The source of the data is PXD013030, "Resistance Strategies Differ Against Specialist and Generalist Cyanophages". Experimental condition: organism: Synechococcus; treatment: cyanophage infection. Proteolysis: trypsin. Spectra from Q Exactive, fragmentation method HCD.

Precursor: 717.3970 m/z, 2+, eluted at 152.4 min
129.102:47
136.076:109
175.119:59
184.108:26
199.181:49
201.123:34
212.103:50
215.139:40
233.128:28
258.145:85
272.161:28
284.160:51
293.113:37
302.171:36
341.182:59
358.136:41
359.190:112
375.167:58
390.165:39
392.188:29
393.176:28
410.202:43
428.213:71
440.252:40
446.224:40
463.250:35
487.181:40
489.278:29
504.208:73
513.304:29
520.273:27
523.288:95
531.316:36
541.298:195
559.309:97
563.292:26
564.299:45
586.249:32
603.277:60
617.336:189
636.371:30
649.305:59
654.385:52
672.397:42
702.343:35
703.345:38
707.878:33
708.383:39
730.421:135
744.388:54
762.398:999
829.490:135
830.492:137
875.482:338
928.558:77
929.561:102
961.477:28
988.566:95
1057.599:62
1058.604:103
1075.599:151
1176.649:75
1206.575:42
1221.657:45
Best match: SGLTSLIPTTTGSAK
Probability: 99%
PTMs: none
Formula: C61H108N16O23
Theoretical neutral mass: 1432.7773 Da
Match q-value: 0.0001
Precursor neutral mass: 1432.779 Da
Residues the ladder does not order: S1-L3, P8-T9, T11-K15
Peak annotations: 463.250: y5, 564.299: y6, 762.398: y8, 875.482: y9, 988.566: y10, 1075.599: y11, 1176.649: y12, 258.145: b3, 359.190: b4, 446.224: b5, 559.309: b6, 672.397: b7, 129.102: y1-H2O, 201.123: y2-NH3, 744.388: y8-H2O, 341.182: b4-H2O, 428.213: b5-H2O, 541.298: b6-H2O, 654.385: b7-H2O, 531.316: a6, 708.383: parent-H2O 2+, 215.139: int(LT), 272.161: int(GLT), 284.160: int(LTS-H2O), 302.171: int(LTS)